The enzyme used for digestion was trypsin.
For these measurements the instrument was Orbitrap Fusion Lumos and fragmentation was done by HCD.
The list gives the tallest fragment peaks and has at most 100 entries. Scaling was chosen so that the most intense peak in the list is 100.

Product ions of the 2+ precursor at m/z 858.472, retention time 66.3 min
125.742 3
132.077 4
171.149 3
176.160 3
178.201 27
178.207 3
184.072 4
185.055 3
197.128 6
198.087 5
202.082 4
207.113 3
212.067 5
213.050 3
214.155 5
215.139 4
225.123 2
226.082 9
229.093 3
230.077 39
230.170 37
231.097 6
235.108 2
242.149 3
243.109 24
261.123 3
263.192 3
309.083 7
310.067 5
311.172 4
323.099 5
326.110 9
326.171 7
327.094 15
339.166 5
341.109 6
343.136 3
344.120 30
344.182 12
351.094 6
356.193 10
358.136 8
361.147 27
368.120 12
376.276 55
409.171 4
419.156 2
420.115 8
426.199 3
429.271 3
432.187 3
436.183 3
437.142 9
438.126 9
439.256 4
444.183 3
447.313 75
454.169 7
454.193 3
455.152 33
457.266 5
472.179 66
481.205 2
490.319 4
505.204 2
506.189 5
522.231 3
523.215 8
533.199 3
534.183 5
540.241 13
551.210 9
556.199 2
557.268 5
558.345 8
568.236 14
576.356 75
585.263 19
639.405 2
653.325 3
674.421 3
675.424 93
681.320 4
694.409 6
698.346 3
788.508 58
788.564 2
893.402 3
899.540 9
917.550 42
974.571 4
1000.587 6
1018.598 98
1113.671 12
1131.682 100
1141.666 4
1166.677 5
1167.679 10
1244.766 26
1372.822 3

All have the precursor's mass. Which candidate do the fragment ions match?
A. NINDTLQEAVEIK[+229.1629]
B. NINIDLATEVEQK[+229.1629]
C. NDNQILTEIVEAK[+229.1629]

C
The b and y ions that match come to 3 for A, 1 for B and 15 for C.

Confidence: very strong
Fragment ions:
- 376.276: y1
- 447.313: y2
- 576.356: y3
- 675.424: y4
- 788.508: y5
- 917.550: y6
- 1018.598: y7
- 1131.682: y8
- 1244.766: y9
- 1372.822: y10
- 230.077: b2
- 344.120: b3
- 472.179: b4
- 585.263: b5
- 698.346: b6
- 558.345: y3-H2O
- 899.540: y6-H2O
- 1000.587: y7-H2O
- 1113.671: y8-H2O
- 212.067: b2-H2O
- 213.050: b2-NH3
- 326.110: b3-H2O
- 327.094: b3-NH3
- 454.169: b4-H2O
- 455.152: b4-NH3
- 568.236: b5-NH3
- 681.320: b6-NH3
- 202.082: a2
- 444.183: a4
- 557.268: a5
- 197.128: internal LT-H2O
- 214.155: internal QI-CO
- 215.139: internal LT
- 231.097: internal TE
- 242.149: internal QI
- 243.109: internal NQ
- 326.171: internal LTE-H2O
- 344.182: internal LTE
- 356.193: internal NQI
- 358.136: internal DNQ
- 457.266: internal ILTE
- 230.170: tag ion